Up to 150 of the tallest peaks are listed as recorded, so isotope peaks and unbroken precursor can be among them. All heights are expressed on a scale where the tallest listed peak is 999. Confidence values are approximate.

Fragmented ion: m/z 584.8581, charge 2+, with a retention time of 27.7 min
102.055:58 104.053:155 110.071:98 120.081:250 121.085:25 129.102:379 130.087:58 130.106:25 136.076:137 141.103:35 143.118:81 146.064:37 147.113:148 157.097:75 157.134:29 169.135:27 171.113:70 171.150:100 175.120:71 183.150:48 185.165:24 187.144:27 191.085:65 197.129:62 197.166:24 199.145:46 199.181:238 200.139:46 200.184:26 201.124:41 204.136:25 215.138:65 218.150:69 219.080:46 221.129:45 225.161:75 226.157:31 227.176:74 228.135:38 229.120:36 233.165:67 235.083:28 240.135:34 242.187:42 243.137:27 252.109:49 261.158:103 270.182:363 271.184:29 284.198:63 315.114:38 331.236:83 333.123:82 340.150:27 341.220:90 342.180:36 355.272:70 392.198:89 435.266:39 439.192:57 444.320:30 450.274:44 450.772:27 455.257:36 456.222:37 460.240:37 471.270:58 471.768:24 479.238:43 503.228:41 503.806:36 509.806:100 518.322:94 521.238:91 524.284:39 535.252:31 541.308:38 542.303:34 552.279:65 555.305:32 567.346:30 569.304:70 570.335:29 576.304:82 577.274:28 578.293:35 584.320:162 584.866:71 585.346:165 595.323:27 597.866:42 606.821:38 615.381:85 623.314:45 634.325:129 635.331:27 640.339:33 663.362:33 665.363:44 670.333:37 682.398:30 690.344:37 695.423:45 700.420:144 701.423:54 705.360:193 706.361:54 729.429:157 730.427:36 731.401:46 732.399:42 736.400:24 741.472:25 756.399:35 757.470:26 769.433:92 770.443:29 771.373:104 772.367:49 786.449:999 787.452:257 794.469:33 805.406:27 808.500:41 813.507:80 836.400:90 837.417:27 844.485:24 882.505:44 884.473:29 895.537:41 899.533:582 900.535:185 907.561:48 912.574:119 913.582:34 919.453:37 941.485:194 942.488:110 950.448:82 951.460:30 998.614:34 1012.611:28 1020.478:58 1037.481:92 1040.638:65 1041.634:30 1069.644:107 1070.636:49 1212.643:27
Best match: VGIIGNGNILAK (secure)
Formula: C52H93N15O15
Calculated monoisotopic mass: 1167.6976 Da
Intensity explained: 36%
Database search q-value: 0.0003
Neutral mass: 1167.702 Da
Order not shown by the fragments: G7-N8
What each peak is: [(129.102, "a(2)"), (130.087, "y(1)-NH3"), (130.106, "a(2) 13C"), (147.113, "y(1)"), (157.097, "b(2)"), (200.139, "y(2)-H2O"), (201.124, "y(2)-NH3"), (218.150, "y(2)"), (242.187, "a(3)"), (270.182, "b(3)"), (271.184, "b(3) 13C"), (284.198, "internal-GII"), (331.236, "y(3)"), (341.220, "internal-NIL"), (342.180, "internal-IGNG"), (444.320, "y(4)"), (450.274, "y(9)++"), (450.772, "y(9)++ 13C"), (615.381, "y(6)"), (729.429, "y(7)"), (730.427, "y(7) 13C"), (786.449, "y(8)"), (787.452, "y(8) 13C"), (882.505, "y(9)-NH3"), (899.533, "y(9)"), (900.535, "y(9) 13C"), (1012.611, "y(10)"), (1069.644, "y(11)")]

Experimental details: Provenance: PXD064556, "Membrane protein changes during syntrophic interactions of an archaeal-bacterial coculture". The study's record names Nitratidesulfovibrio vulgaris str. Hildenborough and Methanococcus maripaludis S2. The sample: treatment: monoculture; material: whole cells; medium: CCMA medium, anaerobic, 37 °C; time: stationary phase. The peptides come from proteins digested with trypsin. Setup: Orbitrap Exploris 480, HCD.